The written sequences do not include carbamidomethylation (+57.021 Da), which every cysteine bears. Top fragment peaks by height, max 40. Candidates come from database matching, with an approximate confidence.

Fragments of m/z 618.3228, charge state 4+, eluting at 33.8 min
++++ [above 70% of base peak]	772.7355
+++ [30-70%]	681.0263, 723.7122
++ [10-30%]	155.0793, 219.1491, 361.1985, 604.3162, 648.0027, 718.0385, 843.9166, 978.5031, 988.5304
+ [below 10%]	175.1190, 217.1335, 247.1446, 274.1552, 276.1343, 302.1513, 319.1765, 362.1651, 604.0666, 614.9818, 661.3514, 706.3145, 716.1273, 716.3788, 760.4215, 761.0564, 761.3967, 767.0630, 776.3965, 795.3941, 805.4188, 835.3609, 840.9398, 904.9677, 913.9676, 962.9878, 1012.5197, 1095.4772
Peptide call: GPFQVVRPPLRQPYESEEWR
Confidence: 0.99
Alternative assignments: nothing close
Calculated mass: 2469.2553 Da
Precursor error: +2.7 ppm
Explained intensity: 71%
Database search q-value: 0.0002
Residues whose order the peaks leave open: P9-Q12, P13-Y14, S16-E18
Identified fragments: b2+ = 155.0793; y1+ = 175.1190; a3+ = 274.1552; internal FQ = 276.1343; b3+ = 302.1513; y2+ = 361.1985; y19++++ = 604.0666; y19++++ 13C = 604.3162; y14+++ = 614.9818; y15+++ = 648.0027; y16+++ = 681.0263; y5+ = 706.3145; y17+++ = 723.7122; y18+++ = 772.7355; y12++ = 795.3941; y6+ = 835.3609; y13++ = 843.9166; y15-NH3++ = 962.9878; y16-NH3++ = 1012.5197; y8+ = 1095.4772

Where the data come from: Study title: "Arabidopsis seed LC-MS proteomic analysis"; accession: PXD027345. The origin of the sample is Arabidopsis thaliana. The sample: strain: Columbia-0; material: germinating seeds; genotype: wild type; extract: total protein, chloroform/methanol precipitation, tryptic digest. The digest was prepared with trypsin. Instrument = Q Exactive HF; fragmentation = HCD.